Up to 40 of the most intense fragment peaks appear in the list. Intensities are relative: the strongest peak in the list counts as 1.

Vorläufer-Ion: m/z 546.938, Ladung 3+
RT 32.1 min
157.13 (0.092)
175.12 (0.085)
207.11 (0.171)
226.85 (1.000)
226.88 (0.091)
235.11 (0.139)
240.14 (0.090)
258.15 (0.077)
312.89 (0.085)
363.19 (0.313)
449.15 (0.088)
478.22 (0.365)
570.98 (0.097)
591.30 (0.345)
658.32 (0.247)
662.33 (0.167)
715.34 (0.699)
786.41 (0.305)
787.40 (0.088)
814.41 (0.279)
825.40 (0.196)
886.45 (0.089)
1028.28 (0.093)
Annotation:
mz,ion
207.11,YA-CO internal
235.11,YA internal
258.15,y2-H2O
363.19,y3
478.22,y4
591.30,y5
658.32,b6
662.33,y6
715.34,b7
786.41,a8
814.41,b8
825.40,y7
Sequence: LRSEGDGVYALN(+0.98)SEK, 0.99
Modified residues: deamidation on N12
Formula: C69H111N19O27
Share of listed intensity explained: 64%
Cleavages seen: 7 of 14
Source protein: Haptoglobin (LOC100067869, F6XWM5)
Location: 77-91
Species: Equus caballus
Observed mass: 1637.792 Da
Residues the ladder does not order: L1-D6, S13-K15

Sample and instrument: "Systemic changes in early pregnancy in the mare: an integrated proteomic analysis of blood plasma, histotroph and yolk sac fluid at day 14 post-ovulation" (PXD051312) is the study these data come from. In terms of species, the sample is from Equus caballus. The sample: health: non-pregnant; time: day 14 post-ovulation. Protease used: trypsin. Precursor fragmentation: HCD.